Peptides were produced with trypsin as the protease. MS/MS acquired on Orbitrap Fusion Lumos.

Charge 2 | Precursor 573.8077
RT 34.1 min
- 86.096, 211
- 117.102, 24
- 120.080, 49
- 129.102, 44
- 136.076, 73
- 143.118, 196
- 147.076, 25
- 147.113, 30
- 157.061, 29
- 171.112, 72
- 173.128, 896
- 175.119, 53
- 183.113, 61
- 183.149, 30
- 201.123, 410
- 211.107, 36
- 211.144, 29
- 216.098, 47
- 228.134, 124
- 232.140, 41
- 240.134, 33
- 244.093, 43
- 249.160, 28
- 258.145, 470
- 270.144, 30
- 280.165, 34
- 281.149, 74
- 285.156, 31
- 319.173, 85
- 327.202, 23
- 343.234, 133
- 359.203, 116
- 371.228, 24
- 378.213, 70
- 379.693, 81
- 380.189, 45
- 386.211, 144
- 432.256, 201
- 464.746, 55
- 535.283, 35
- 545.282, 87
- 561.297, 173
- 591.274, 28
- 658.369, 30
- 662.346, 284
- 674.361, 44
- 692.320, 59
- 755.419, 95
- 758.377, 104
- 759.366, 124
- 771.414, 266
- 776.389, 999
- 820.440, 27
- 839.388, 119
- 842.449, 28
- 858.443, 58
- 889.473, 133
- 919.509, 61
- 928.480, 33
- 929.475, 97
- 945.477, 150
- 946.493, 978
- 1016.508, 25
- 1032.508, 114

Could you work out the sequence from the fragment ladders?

Precursor record: m/z 573.8077 | charge 2+ | neutral mass 1145.601 Da.

We read the y series from the C-terminus, starting from water plus a proton (19.018):
y1 175.119: +156.101 = R
y2 232.140: +57.021 = G
y3 319.173: +87.033 = S
y4 432.256: +113.083 = L/I
y5 561.297: +129.041 = E
y6 662.346: +101.049 = T
y7 776.389: +114.043 = N
y8 889.473: +113.084 = L/I
y9 946.493: +57.020 = G
End of the y ladder to MH+: 200.12 = a mass that would fit L/I + S, or T + V

b series, read from the N-terminus, beginning at a proton (1.007):
b2 201.123: +200.116 = a mass that would fit L/I + S, or T + V
b3 258.145: +57.022 = G
b4 371.228: +113.083 = L/I

These steps get as far as (200.116 Da)GLNTELSGR, leaving the gaps open. I and L are not distinguished.

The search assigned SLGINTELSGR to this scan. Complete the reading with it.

200.116 = SL (calculated 200.116)
Whole peptide: calculated 1145.604 Da, measured 1145.601.

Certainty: 0.99
Interpreted peaks:
86.10 → imm. L/I
143.12 → int LG-CO
171.11 → int LG
173.13 → a2
175.12 → y1
183.11 → b2-H2O
201.12 → b2
216.10 → int NT
228.13 → int IN
232.14 → y2
240.13 → b3-H2O
258.15 → b3
281.15 → y5++
285.16 → int GIN
319.17 → y3
343.23 → a4
371.23 → b4
379.69 → y7-H2O++
432.26 → y4
464.75 → y9-H2O++
561.30 → y5
662.35 → y6
758.38 → y7-H2O
759.37 → y7-NH3
776.39 → y7
889.47 → y8
928.48 → y9-H2O
929.48 → y9-NH3
946.49 → y9